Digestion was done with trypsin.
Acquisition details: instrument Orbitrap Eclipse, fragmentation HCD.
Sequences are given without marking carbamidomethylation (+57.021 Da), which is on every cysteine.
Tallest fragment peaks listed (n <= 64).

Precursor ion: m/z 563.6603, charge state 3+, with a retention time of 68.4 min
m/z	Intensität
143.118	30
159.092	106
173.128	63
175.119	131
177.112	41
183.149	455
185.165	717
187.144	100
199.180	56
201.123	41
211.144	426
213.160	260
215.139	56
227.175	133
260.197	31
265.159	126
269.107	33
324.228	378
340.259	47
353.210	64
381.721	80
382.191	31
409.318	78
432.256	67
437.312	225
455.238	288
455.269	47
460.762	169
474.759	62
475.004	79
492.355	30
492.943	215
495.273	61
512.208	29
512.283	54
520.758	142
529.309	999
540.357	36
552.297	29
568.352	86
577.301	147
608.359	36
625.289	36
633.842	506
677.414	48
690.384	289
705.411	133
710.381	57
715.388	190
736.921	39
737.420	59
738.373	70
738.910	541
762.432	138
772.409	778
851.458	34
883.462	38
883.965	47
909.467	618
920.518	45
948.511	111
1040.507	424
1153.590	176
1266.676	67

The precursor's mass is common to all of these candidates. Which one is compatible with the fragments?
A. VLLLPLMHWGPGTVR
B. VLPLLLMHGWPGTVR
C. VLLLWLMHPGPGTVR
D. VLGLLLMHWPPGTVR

Choose B, VLPLLLMHGWPGTVR. Tally of matched b and y ions: 13 for A, 17 for B, 6 for C and 6 for D.

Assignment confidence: confident
Fragment matches:
m/z 159.092: imm. W
m/z 173.128: TV-CO internal
m/z 175.119: y1
m/z 183.149: LP-CO internal
m/z 185.165: a2
m/z 199.180: LL-CO internal
m/z 201.123: TV internal
m/z 211.144: LP internal
m/z 213.160: b2
m/z 227.175: LL internal
m/z 265.159: y5²⁺
m/z 269.107: MH internal
m/z 324.228: LPL internal
m/z 340.259: LLL internal
m/z 382.191: LMH internal
m/z 432.256: y4
m/z 437.312: LPLL internal
m/z 455.238: y8²⁺
m/z 492.943: y13³⁺
m/z 495.273: LLMH internal
m/z 512.208: MHGW internal
m/z 512.283: y5-NH3
m/z 520.758: y9²⁺
m/z 529.309: y5
m/z 568.352: PLLLM internal
m/z 577.301: y10²⁺
m/z 633.842: y11²⁺
m/z 690.384: y12²⁺
m/z 705.411: PLLLMH internal
m/z 715.388: y6
m/z 738.910: y13²⁺
m/z 772.409: y7
m/z 909.467: y8
m/z 1040.507: y9
m/z 1153.590: y10
m/z 1266.676: y11